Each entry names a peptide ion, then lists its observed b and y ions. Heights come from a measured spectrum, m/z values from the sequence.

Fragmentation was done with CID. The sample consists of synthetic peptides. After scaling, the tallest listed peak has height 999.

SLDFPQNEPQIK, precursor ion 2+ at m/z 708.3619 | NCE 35
<pre>
- 953.505=999 "y8"
- 485.308=376 "y4"
- 550.790=334 "y9²⁺"
- 477.256=303 "y8²⁺"
- 316.150=242 "b3"
- 931.416=185 "b8"
- 463.219=144 "b4"
- 608.304=119 "y10²⁺"
- 1269.611=97 "b11"
- 1100.573=78 "y9"
- 1215.600=72 "y10"
- 614.351=70 "y5"
- 728.394=67 "y6"
- 856.452=41 "y7"
- 802.373=31 "b7"
- 688.330=29 "b6"
- 560.271=19 "b5"
- 1156.527=16 "b10"
- 260.197=15 "y2"
- 201.123=13 "b2"
- 664.846=10 "y11²⁺"
- 428.730=4 "y7²⁺"
- 388.255=3 "y3"
- 1028.468=2 "b9"
</pre>

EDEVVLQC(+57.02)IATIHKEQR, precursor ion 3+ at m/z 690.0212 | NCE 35
<pre>
- 748.904=999 "y12²⁺"
- 798.438=871 "y13²⁺"
- 628.332=232 "y10²⁺"
- 847.972=166 "y14²⁺"
- 912.493=141 "y15²⁺"
- 456.257=130 "y7²⁺"
- 491.775=44 "y8²⁺"
- 548.317=39 "y9²⁺"
- 374.119=39 "b3"
- 572.256=36 "b5"
- 303.178=33 "y2"
- 560.315=32 "y4"
- 883.443=31 "b15²⁺"
- 473.188=29 "b4"
- 697.374=27 "y5"
- 349.191=25 "y5²⁺"
- 810.458=20 "y6"
- 405.733=19 "y6²⁺"
- 245.077=18 "b2"
- 911.506=16 "y7"
- 970.007=16 "y16²⁺"
- 982.543=15 "y8"
- 813.399=15 "b7"
- 947.472=13 "b16²⁺"
- 432.220=13 "y3"
- 973.430=9 "b8"
- 1095.627=8 "y9"
- 280.661=7 "y4²⁺"
- 692.362=7 "y11²⁺"
- 1157.551=5 "b10"
- 1086.514=4 "b9"
- 1255.658=2 "y10"
- 1258.598=1 "b11"
- 685.340=1 "b6"
- 1371.682=1 "b12"
</pre>

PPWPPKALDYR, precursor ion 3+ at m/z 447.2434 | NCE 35
<pre>
- 338.182=999 "y2"
- 501.774=938 "b9²⁺"
- 621.835=391 "y10²⁺"
- 480.269=381 "y8²⁺"
- 637.330=269 "y5"
- 453.209=218 "y3"
- 566.293=183 "y4"
- 703.393=162 "b6"
- 478.245=153 "b4"
- 573.309=134 "y9²⁺"
- 387.719=122 "b7²⁺"
- 431.743=102 "y7²⁺"
- 575.298=91 "b5"
- 381.192=90 "b3"
- 959.531=65 "y8"
- 352.200=54 "b6²⁺"
- 319.169=46 "y5²⁺"
- 383.216=37 "y6²⁺"
- 765.425=21 "y6"
- 227.108=20 "y3²⁺"
- 175.119=19 "y1"
- 195.113=16 "b2"
- 862.478=13 "y7"
- 583.306=12 "b10²⁺"
- 774.430=10 "b7"
- 887.514=4 "b8"
- 169.595=1 "y2²⁺"
</pre>

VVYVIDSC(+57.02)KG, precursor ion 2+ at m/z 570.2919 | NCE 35
<pre>
- 941.440=999 "y8"
- 679.308=617 "y6"
- 461.276=376 "b4"
- 471.223=350 "y8²⁺"
- 362.207=288 "b3"
- 778.376=282 "y7"
- 199.144=191 "b2"
- 451.197=186 "y4"
- 532.776=173 "b9²⁺"
- 689.387=133 "b6"
- 936.450=71 "b8"
- 574.360=65 "b5"
- 364.165=57 "y3"
- 204.134=28 "y2"
- 776.419=26 "b7"
- 1040.508=16 "y9"
- 520.758=13 "y9²⁺"
- 340.158=2 "y6²⁺"
- 566.224=1 "y5"
- 1064.544=1 "b9"
- 389.692=1 "y7²⁺"
</pre>

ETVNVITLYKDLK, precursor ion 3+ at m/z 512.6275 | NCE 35
<pre>
- 497.303=999 "y8²⁺"
- 603.858=782 "y10²⁺"
- 440.761=236 "y7²⁺"
- 653.392=220 "y11²⁺"
- 260.197=209 "y2"
- 546.837=191 "y9²⁺"
- 638.843=176 "b11²⁺"
- 390.237=50 "y6²⁺"
- 503.319=28 "y4"
- 333.695=21 "y5²⁺"
- 252.163=18 "y4²⁺"
- 375.224=8 "y3"
- 703.916=6 "y12²⁺"
- 656.361=6 "b6"
- 695.385=5 "b12²⁺"
- 666.382=5 "y5"
- 870.493=5 "b8"
- 543.277=4 "b5"
- 231.098=3 "b2"
- 147.113=2 "y1"
- 880.514=2 "y7"
- 779.466=1 "y6"
- 330.166=1 "b3"
- 1033.556=1 "b9"
- 188.116=1 "y3²⁺"
- 444.209=1 "b4"
- 757.409=1 "b7"
- 993.598=1 "y8"
</pre>

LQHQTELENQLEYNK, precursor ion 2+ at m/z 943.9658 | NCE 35
<pre>
- 823.394=999 "y13²⁺"
- 1037.490=301 "y8"
- 1380.664=240 "y11"
- 908.447=218 "y7"
- 1150.574=195 "y9"
- 424.219=185 "y3"
- 979.484=131 "b8"
- 1334.670=127 "b11"
- 1463.713=118 "b12"
- 553.262=116 "y4"
- 850.442=111 "b7"
- 1508.723=101 "y12"
- 737.358=89 "b6"
- 1279.616=89 "y10"
- 1221.586=89 "b10"
- 666.346=87 "y5"
- 507.267=85 "b4"
- 608.315=70 "b5"
- 379.209=68 "b3"
- 870.913=65 "b14²⁺"
- 1626.776=59 "b13"
- 1093.527=57 "b9"
- 794.404=40 "y6"
- 1645.782=38 "y13"
- 887.424=20 "y14²⁺"
- 519.249=15 "y8²⁺"
- 547.267=11 "b9²⁺"
- 640.312=10 "y10²⁺"
- 611.297=7 "b10²⁺"
- 454.727=3 "y7²⁺"
- 490.246=3 "b8²⁺"
</pre>

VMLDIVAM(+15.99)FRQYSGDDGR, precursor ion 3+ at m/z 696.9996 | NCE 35
<pre>
- 929.941=999 "y16²⁺"
- 759.344=529 "y13²⁺"
- 873.399=354 "y15²⁺"
- 709.810=286 "y12²⁺"
- 674.291=261 "y11²⁺"
- 600.773=179 "y10²⁺"
- 660.844=144 "b11²⁺"
- 671.380=135 "b6"
- 596.815=108 "b10²⁺"
- 742.375=96 "b12²⁺"
- 742.417=96 "b7"
- 889.452=93 "b8"
- 572.311=90 "b5"
- 606.248=83 "y6"
- 527.239=81 "y9²⁺"
- 897.370=67 "y8"
- 995.461=66 "y17²⁺"
- 769.311=64 "y7"
- 785.891=64 "b13²⁺"
- 231.116=57 "b2"
- 459.227=57 "b4"
- 519.216=51 "y5"
- 871.916=37 "b15²⁺"
- 344.200=29 "b3"
- 957.940=22 "b17²⁺"
- 232.140=21 "y2"
- 814.402=21 "b14²⁺"
- 1036.521=21 "b9"
- 462.194=20 "y4"
- 1192.622=19 "b10"
- 347.167=17 "y3"
- 385.159=13 "y7²⁺"
- 449.188=12 "y8²⁺"
- 260.112=9 "y5²⁺"
- 1053.471=8 "y9"
- 1627.797=5 "b14"
- 1200.539=5 "y10"
- 1418.612=1 "y12"
</pre>